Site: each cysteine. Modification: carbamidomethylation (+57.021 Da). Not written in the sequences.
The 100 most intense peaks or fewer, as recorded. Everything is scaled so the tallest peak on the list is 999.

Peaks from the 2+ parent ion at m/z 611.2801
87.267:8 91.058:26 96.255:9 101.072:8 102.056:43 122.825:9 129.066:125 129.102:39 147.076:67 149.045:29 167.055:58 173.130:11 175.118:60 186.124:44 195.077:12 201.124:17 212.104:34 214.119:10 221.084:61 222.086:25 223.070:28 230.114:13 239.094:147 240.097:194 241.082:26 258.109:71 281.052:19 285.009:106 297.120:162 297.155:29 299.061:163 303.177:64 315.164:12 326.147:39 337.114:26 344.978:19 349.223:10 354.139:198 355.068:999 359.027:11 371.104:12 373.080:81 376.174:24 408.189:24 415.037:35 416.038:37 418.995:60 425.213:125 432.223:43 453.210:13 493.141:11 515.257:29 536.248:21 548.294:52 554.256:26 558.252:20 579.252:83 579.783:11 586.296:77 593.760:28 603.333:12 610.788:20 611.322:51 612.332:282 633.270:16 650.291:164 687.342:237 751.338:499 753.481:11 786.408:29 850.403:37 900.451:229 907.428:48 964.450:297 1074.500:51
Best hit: EQGGVTAM(ox)EQR
Posterior probability: 99%
Modifications: oxidation on M8 | Molecular formula: C47H80N16O20S | Monoisotopic mass: 1220.5456 Da | Explained intensity: 47% | Bond coverage: 9 of 10 | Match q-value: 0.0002 | From protein: Phosphoserine aminotransferase (serC, Q9HZ66) | Species: Pseudomonas aeruginosa | Stretches of unproven order: E1-Q2
Ions assigned:
y(6): 751.34
y(9): 964.45
y(6)-64: 687.34
y(9)-64: 900.45
b(4)-18: 354.14
b(2)-18: 240.10
y(5): 650.29
b(3)-18: 297.12
y(4): 579.25
y(5)-64: 586.30
b(2): 258.11
y(2): 303.18
y(1): 175.12
y(10)-18: 1074.50
y(8): 907.43
a(1): 102.06
y(3): 432.22
y(7): 850.40
y(7)-64: 786.41
y(4)-64: 515.26
b(2)-17: 241.08
b(6)-18: 554.26
y(6)(2+): 376.17
y(5)-17: 633.27
b(5)-18: 453.21
a(2): 230.11
internal-GGVT: 315.16
internal-GGV: 214.12
imm. Q: 101.07

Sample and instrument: Organism: Pseudomonas aeruginosa BWHPSA046. Sample conditions: strain: PAO1; material: total cell lysate; extract: streptavidin enrichment of desthiobiotin-clicked proteins. The proteins had been digested by trypsin. The measurements were made on Q Exactive Plus. Fragment peaks have been charge-reduced to 1+ wherever their charge could be determined.